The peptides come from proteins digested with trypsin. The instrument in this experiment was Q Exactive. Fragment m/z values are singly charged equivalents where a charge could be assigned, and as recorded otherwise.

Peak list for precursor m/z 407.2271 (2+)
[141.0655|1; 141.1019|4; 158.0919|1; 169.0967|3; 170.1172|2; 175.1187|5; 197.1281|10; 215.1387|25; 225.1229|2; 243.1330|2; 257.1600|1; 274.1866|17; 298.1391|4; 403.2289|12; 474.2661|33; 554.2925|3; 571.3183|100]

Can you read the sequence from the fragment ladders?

The precursor, m/z 407.2271 with charge state 2+, has neutral mass 812.440 Da.

y ions in order from the C-terminus, measured from water plus a proton (19.018):
y1 175.1187: +156.1009 = R
y2 274.1866: +99.0679 = V
y3 403.2289: +129.0423 = E
y4 474.2661: +71.0372 = A
y5 571.3183: +97.0522 = P
Beyond the last y ion, up to the whole peptide (MH+): 242.13 = tentatively E + L/I, or K + N, order unknown

Result: [242.13]PAEVR, incomplete where a mass is shown.

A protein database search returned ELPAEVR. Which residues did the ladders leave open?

242.13 = EL (calculated 242.127)
Peptide mass: 812.439 Da (calculated).

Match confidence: 99%
Assignments:
m/z 141.1019: int PA-CO
m/z 158.0919: y1-NH3
m/z 169.0967: int PA
m/z 175.1187: y1
m/z 215.1387: a2
m/z 225.1229: b2-H2O
m/z 243.1330: b2
m/z 257.1600: y2-NH3
m/z 274.1866: y2
m/z 298.1391: int PAE
m/z 403.2289: y3
m/z 474.2661: y4
m/z 554.2925: y5-NH3
m/z 571.3183: y5